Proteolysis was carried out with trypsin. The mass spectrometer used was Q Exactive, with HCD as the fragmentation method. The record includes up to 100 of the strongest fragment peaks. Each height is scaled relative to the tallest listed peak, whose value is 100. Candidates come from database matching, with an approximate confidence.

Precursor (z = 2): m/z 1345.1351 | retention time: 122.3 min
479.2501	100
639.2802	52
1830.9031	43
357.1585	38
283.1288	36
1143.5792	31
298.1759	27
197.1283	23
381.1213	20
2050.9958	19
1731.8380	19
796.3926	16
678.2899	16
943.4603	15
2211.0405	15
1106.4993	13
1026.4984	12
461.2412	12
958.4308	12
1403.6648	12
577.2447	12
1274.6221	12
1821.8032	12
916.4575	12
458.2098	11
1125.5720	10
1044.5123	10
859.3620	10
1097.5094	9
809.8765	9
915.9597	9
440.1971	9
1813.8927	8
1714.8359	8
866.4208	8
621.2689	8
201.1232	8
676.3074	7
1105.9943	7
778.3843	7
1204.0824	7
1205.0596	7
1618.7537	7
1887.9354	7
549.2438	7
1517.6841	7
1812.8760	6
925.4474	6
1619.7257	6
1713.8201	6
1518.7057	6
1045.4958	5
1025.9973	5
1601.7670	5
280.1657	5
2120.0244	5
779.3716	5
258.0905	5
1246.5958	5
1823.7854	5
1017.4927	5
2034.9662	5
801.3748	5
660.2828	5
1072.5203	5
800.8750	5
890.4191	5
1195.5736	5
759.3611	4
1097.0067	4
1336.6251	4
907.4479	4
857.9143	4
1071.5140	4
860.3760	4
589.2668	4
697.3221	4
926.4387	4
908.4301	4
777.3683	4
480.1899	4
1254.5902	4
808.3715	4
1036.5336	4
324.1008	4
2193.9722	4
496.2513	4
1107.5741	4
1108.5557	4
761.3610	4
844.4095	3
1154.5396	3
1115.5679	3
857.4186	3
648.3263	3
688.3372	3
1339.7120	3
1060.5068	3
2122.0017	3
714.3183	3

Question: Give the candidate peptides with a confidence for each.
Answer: TKHENSVFTVMENTLVGYC(cam)PVTY (0.99)

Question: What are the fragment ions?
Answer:
- 283.1288: y2
- 479.2501: y4
- 639.2802: y5
- 859.3620: y7
- 958.4308: y8
- 1071.5140: y9
- 496.2513: b4
- 697.3221: b6
- 796.3926: b7
- 943.4603: b8
- 1044.5123: b9
- 1143.5792: b10
- 1274.6221: b11
- 1403.6648: b12
- 1517.6841: b13
- 759.3611: b13²⁺
- 1618.7537: b14
- 809.8765: b14²⁺
- 1731.8380: b15
- 866.4208: b15²⁺
- 1830.9031: b16
- 915.9597: b16²⁺
- 1887.9354: b17
- 2050.9958: b18
- 1025.9973: b18²⁺
- 2211.0405: b19
- 1154.5396: b20²⁺
- 1204.0824: b21²⁺
- 1254.5902: b22²⁺
- 461.2412: y4-H2O
- 621.2689: y5-H2O
- 778.3843: b7-H2O
- 779.3716: b7-NH3
- 925.4474: b8-H2O
- 926.4387: b8-NH3
- 1026.4984: b9-H2O
- 1125.5720: b10-H2O
- 800.8750: b14-H2O²⁺
- 801.3748: b14-NH3²⁺
- 1713.8201: b15-H2O
- 1714.8359: b15-NH3
- 857.4186: b15-H2O²⁺
- 857.9143: b15-NH3²⁺
- 1812.8760: b16-H2O
- 1813.8927: b16-NH3
- 907.4479: b16-NH3²⁺
- 1017.4927: b18-NH3²⁺
- 2193.9722: b19-NH3
- 1097.0067: b19-H2O²⁺
- 1097.5094: b19-NH3²⁺
- 1195.5736: b21-NH3²⁺
- 1336.6251: precursor-NH3²⁺
- 197.1283: int PV
- 201.1232: int TV
- 258.0905: int C(cam)P
- 280.1657: int PVT-H2O
- 298.1759: int PVT
- 324.1008: int YC(cam)
- 357.1585: int C(cam)PV
- 381.1213: int GYC(cam)
- 458.2098: int C(cam)PVT
- 480.1899: int VGYC(cam)
- 916.4575: b16²⁺+i
- 1072.5203: y9+i

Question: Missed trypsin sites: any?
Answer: The enzyme failed to cut after K2, giving a count of 1.

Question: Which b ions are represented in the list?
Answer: b4, b6, b7, b8, b9, b10, b11, b12, b13, b14, b15, b16, b17, b18, b19, b20, b21 and b22.

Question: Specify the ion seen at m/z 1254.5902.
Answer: It is b22²⁺ at m/z 1254.5902: the first 22 residues (TKHENSVFTVMENTLVGYCPVT), charge 2+.